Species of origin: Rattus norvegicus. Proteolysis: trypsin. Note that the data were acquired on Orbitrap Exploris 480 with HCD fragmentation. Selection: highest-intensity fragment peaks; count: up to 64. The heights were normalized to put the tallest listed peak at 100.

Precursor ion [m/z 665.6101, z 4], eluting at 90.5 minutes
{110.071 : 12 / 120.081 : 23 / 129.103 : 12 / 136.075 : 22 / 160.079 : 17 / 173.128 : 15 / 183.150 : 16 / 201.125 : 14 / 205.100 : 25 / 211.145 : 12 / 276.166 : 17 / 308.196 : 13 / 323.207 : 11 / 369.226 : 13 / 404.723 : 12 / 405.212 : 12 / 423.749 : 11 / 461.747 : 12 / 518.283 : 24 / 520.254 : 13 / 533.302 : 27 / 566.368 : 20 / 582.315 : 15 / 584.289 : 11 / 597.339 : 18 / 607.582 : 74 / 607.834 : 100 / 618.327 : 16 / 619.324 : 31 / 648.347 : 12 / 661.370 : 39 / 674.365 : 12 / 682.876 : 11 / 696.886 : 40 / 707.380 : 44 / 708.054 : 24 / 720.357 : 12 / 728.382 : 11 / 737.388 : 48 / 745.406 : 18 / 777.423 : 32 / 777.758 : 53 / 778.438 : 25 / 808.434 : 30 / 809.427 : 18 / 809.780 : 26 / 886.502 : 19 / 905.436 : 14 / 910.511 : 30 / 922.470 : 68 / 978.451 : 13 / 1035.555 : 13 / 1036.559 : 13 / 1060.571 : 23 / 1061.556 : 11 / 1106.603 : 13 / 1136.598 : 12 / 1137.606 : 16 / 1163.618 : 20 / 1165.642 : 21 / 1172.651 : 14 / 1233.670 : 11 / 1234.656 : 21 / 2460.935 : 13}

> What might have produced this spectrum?
* MTPPLPARVDFSLAGALNAGFKETR [0.90]

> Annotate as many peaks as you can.
y23^4 iso1 607.834, y23^4 607.582, y8 922.470, y6 737.388, y20^3 707.380, b15^2 777.423, b6-H2O 619.324, y7 808.434, y4 533.302, y23^3 809.780, a2 205.100, y9^2 518.283, y20^2 1060.571, imm. F 120.081, y22^2 1165.642, y12 1234.656, y11 1163.618, y2 276.166, internal-PL-CO 183.150, y11^2 582.315, internal-SL-CO 173.128, y8-NH3 905.436, internal-SL 201.125, y10 1106.603, y9 iso1 1036.559, internal-PPL 308.196, y9 1035.555, y7^2 404.723, y8^2 461.747, y6-NH3 720.357, y3 405.212, y13^2 674.365, internal-PL 211.145, b10-NH3 1061.556